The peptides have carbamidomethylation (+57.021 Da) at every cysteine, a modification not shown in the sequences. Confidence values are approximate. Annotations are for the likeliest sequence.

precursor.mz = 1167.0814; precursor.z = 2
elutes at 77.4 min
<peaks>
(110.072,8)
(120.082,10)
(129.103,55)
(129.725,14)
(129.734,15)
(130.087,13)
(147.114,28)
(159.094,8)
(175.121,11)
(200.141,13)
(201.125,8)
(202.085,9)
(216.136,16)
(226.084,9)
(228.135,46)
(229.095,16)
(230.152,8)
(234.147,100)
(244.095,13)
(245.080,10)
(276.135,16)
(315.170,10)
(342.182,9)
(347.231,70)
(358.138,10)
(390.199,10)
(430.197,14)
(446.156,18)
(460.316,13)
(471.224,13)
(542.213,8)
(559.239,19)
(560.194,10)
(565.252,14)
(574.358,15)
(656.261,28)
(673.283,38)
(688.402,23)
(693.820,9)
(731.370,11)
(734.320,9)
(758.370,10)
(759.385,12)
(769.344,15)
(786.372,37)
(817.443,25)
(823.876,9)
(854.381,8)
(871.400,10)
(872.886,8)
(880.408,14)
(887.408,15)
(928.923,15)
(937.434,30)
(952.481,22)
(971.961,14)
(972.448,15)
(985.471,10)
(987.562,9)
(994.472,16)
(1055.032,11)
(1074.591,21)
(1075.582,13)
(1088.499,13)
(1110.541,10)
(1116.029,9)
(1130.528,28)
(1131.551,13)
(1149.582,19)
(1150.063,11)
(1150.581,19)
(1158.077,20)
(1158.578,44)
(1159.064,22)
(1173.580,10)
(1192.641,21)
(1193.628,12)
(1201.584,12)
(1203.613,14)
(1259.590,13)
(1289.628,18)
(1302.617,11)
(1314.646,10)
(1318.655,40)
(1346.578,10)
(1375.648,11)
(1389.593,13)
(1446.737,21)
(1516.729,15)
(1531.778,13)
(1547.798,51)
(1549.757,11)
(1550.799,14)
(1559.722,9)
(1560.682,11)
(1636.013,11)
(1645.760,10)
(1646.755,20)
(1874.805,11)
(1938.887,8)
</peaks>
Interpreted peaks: y1 at 147.114, y2 at 234.147, y3 at 347.231, y4 at 460.316, y5 at 574.358, y6 at 688.402, y7 at 817.443, y9 at 987.562, y10 at 1074.591, y11 at 1203.613, y12 at 1318.655, y13 at 1446.737, y14 at 1547.798, y17++ at 952.481, y20++ at 1110.541, b2 at 228.135, b3 at 315.170, b4 at 430.197, b5 at 559.239, b6 at 673.283, b7 at 786.372, b8 at 887.408, b10 at 1130.528, b11 at 1259.590, b14 at 1516.729, b15 at 1645.760, b16++ at 880.408, b17++ at 937.434, y1-H2O at 129.103, y1-NH3 at 130.087, y2-H2O at 216.136, b5-NH3 at 542.213, b6-NH3 at 656.261, b7-NH3 at 769.344, b13-NH3++ at 693.820, b16-H2O++ at 871.400, b17-NH3++ at 928.923, b18-NH3++ at 985.471, a2 at 200.141, a7 at 758.370, p-H2O++ at 1158.077, p-NH3++ at 1158.578, internal IS at 201.125, internal NS at 202.085, internal EN-H2O at 226.084, internal NN at 229.095, internal TK at 230.152, internal EN at 244.095, internal DE at 245.080, internal NNI at 342.182, internal ENN at 358.138, internal NSDE at 446.156, internal IENN at 471.224
Match: INSDENITKDESGIENNIISK, confident
Modifications: none
Formula: C96H161N27O40
Calculated mass: 2332.1394 Da
Precursor mass error: +3.8 ppm
Share of listed intensity explained: 66%
Cleavages seen: 19 of 20
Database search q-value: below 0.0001
Protein match: Mdg1p (MDG1, A0A1D8PFV7)
Position in protein: 64-84
Species: Candida albicans
Residues whose order the peaks leave open: G13-I14

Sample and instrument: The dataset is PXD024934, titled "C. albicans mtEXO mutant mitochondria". Source organism: Candida albicans. The sample: material: isolated mitochondria; extract: FASP trypsin digest. The digestion used trypsin. MS/MS on LTQ Orbitrap Elite, fragmentation by HCD.